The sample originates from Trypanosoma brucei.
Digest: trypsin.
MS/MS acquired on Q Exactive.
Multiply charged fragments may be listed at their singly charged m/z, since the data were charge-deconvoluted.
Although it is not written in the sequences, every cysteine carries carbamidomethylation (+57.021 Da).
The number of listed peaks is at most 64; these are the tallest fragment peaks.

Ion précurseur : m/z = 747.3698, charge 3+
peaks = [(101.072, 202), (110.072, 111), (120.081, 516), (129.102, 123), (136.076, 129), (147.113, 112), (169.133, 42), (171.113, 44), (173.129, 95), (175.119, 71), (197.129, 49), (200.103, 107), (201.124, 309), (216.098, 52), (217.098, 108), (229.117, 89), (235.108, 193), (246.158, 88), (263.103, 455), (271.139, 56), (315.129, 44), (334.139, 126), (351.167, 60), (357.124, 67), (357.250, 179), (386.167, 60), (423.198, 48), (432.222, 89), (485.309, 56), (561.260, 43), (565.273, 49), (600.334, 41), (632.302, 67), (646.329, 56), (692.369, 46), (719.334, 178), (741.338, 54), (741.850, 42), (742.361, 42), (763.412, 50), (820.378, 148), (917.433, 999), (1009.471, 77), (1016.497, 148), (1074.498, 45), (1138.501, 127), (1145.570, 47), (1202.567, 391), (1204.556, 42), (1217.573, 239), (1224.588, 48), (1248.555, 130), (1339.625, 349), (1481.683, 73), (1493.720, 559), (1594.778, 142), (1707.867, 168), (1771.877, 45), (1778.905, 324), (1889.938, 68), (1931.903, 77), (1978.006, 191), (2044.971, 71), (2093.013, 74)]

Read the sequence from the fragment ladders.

At charge 3+, a precursor m/z of 747.3698 gives a neutral mass of 2239.088 Da.

Series: y; read from: C-terminus; start: water plus a proton (19.018):
y1 175.119: +156.101 = R
y2 246.158: +71.039 = A
y 432.222: +186.064 = a mass that would fit W, or A + D, or E + G
y 561.260: +129.038 = E
y 632.302: +71.042 = A
y 719.334: +87.032 = S
y 820.378: +101.044 = T
y 917.433: +97.055 = P
y 1016.497: +99.064 = V
y 1202.567: +186.070 = a mass that would fit W, or A + D, or E + G
y 1339.625: +137.058 = H
y 1481.683: +142.058 = maybe A + A
y 1594.778: +113.095 = L/I
y 1707.867: +113.089 = L/I
y 1778.905: +71.038 = A
y 1978.006: +199.101 = a mass that would fit A + Q
Last y ion to whole peptide (MH+): 262.09 = a mass that would fit D + F, or M + M

From a start of one proton (1.007), the b ions read from the N-terminal end:
b2 263.103: +262.096 = a mass that would fit D + F, or M + M
b3 334.139: +71.036 = A
b 646.329: +312.190 = maybe R + R

b 334.139 plus y 1778.905 differs from the neutral mass plus two protons by 128.06 = Q

Putting the steps together: <gap 262.096>AQALL<gap 142.058>H<gap 186.070>VPTSAE<gap 186.064>AR. This is not a full sequence. Any L could be I.

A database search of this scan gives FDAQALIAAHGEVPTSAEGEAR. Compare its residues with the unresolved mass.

262.096: FD, 262.095 by calculation
142.058: AA, 142.074 by calculation
186.070: GE, 186.064 by calculation
186.064: GE, 186.064 by calculation
Calculated mass 2239.087 Da; observed 2239.088 Da.

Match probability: 0.99
Peak labels: {"Q immonium": 101.072, "H immonium": 110.072, "F immonium": 120.081, "VP-CO internal": 169.133, "y1": 175.119, "VP internal": 197.129, "AQ internal": 200.103, "EV-CO internal": 201.124, "EV internal": 229.117, "a2": 235.108, "y2": 246.158, "b2": 263.103, "AQA internal": 271.139, "DAQ internal": 315.129, "b3": 334.139, "y7-H2O²⁺": 351.167, "DAQA internal": 386.167, "HGEV internal": 423.198, "y4": 432.222, "y5": 561.260, "y6": 632.302, "b6": 646.329, "y7": 719.334, "y15²⁺": 741.338, "y8": 820.378, "y9": 917.433, "y10": 1016.497, "y12": 1202.567, "b12": 1224.588, "y13": 1339.625, "y15": 1481.683, "y16": 1594.778, "y17": 1707.867, "y18": 1778.905, "y19-NH3": 1889.938, "y20": 1978.006, "y21": 2093.013}